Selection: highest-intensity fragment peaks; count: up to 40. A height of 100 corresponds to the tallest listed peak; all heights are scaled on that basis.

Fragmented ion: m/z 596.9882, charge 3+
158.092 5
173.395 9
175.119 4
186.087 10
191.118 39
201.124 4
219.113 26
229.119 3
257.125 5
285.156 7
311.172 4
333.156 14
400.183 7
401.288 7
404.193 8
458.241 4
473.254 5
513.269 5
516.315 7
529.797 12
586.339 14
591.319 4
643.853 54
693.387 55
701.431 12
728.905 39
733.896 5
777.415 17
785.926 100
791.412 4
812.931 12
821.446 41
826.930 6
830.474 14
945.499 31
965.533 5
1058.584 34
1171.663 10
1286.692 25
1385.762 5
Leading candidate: FANAVDILDEGKDLLR (confidence 0.99)
Mods: none; Formula: C79H129N21O26; Theoretical neutral mass: 1787.9418 Da; Bond coverage: 13 of 15; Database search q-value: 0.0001; Protein: Hydroxyacylglutathione hydrolase (gloB1, A0A0D8FVL8); Residues: 225-240; Taxon: Ferrimicrobium acidiphilum; Observed mass: 1787.943 Da; Order taken from the database: G11-K12
Peaks accounted for:
158.092 5 y1-17
173.395 9 unassigned
175.119 4 y1
186.087 10 AN internal
191.118 39 a2
201.124 4 DI-28 internal
219.113 26 b2
229.119 3 DI internal
257.125 5 ANA internal
285.156 7 NAV internal
311.172 4 unassigned
333.156 14 b3
400.183 7 NAVD internal
401.288 7 y3
404.193 8 b4
458.241 4 unassigned
473.254 5 y8^2
513.269 5 unassigned
516.315 7 y4
529.797 12 y9^2
586.339 14 y10^2
591.319 4 precursor-17^3
643.853 54 y11^2
693.387 55 y12^2
701.431 12 y6
728.905 39 y13^2
733.896 5 unassigned
777.415 17 y14-17^2
785.926 100 y14^2
791.412 4 unassigned
812.931 12 y15-17^2
821.446 41 y15^2
826.930 6 unassigned
830.474 14 y7
945.499 31 y8
965.533 5 unassigned
1058.584 34 y9
1171.663 10 y10
1286.692 25 y11
1385.762 5 y12

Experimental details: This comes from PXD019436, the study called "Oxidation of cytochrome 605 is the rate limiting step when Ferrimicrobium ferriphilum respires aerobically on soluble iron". The sample is from Ferrimicrobium acidiphilum DSM 19497. Recorded for this sample: run type: fraction series; strain: DSM 19497; material: cells; fraction: basic reverse phase fraction 11. The protease used was trypsin. Instrument: Orbitrap Fusion (fragmentation by HCD).